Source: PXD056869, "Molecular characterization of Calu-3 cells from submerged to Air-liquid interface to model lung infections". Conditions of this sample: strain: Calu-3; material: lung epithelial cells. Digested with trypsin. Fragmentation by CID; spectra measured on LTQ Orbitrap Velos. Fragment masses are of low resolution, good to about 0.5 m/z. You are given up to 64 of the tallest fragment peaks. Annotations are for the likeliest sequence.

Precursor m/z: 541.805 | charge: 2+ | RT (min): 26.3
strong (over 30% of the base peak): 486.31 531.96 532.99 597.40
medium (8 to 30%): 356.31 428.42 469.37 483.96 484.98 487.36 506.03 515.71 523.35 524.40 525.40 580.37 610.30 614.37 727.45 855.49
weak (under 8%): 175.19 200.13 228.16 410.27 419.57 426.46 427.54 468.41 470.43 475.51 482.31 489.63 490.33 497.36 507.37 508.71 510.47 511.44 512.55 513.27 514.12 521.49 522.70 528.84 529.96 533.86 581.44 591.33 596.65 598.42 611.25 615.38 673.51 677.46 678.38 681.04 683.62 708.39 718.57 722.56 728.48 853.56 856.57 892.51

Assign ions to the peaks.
{"228.16": "b2", "356.31": "b3", "428.42": "y8++", "469.37": "b4", "470.43": "b4 isotope", "486.31": "y5", "487.36": "y5 isotope", "580.37": "b5-NH3", "581.44": "b5-NH3 isotope", "597.40": "b5", "598.42": "b5 isotope", "614.37": "y6", "615.38": "y6 isotope", "677.46": "b6-NH3", "727.45": "y7", "728.48": "y7 isotope", "855.49": "y8", "856.57": "y8 isotope"}

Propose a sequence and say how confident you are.
NLQLQPGNAK
Certainty: almost certain
Also possible: none close

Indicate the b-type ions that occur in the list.
b2, b3, b4 and b5.

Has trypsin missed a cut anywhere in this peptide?
No site was missed.

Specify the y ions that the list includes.
y5, y6, y7 and y8.

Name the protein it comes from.
Sterol carrier protein 2 (SCP2, P22307), residues 537 to 546.